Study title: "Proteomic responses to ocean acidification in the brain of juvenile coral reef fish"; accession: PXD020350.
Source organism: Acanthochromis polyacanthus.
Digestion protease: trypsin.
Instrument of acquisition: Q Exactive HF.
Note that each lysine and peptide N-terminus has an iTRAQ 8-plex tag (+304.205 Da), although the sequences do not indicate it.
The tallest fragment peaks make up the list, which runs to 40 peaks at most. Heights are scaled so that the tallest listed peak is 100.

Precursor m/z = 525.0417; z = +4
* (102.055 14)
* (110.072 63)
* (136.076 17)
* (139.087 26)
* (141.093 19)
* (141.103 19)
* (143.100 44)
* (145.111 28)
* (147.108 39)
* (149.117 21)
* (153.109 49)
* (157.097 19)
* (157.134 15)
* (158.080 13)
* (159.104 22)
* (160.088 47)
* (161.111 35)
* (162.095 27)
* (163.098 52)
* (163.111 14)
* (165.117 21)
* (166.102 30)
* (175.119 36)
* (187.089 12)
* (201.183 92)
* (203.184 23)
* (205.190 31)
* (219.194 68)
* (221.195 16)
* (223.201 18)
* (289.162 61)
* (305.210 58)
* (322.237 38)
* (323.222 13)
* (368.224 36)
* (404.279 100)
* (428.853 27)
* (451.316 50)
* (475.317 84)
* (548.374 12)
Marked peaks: 175.119 -> y(1)+; 289.162 -> y(2)+; 305.210 -> cleaved tag; 404.279 -> b(1)+; 475.317 -> b(2)+
Likeliest peptide: VALGDDSDAIKDNR, probability 0.90
Elemental formula: C74[13C]14H149N25[15N]2O31; Error: +2.6 ppm; Bonds covered: 4 of 13; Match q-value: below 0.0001; Protein match: Aspartate aminotransferase (A0A3Q1H9V7); Location: 84-97; Observed mass: 2096.138 Da; Residues whose order the peaks leave open: L3-D12